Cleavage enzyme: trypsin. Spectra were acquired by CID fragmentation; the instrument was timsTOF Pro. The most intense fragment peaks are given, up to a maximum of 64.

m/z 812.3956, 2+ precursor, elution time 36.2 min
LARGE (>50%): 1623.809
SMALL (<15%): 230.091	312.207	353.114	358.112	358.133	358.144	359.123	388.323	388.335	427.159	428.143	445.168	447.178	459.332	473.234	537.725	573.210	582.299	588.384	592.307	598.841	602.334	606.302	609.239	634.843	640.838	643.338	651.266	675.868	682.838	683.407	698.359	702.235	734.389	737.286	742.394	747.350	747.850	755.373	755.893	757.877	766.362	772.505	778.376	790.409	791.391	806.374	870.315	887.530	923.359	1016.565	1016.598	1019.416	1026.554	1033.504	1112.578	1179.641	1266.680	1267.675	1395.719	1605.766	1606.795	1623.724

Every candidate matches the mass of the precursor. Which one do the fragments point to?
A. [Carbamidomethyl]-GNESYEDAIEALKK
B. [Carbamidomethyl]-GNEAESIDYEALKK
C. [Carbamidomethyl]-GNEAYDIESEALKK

[Carbamidomethyl]-GNESYEDAIEALKK, labeled A.

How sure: high, 85%
Ion assignments:
358.133: b3
427.159: b4-H2O
428.143: b4-NH3
445.168: b4
459.332: y4
588.384: y5
698.359: y12^2+
737.286: b6
755.373: y13^2+
772.505: y7
887.530: y8
923.359: b8
1016.565: y9
1019.416: b9-NH3
1179.641: y10
1266.680: y11
1267.675: y11 isotope
1395.719: y12
1623.809: parent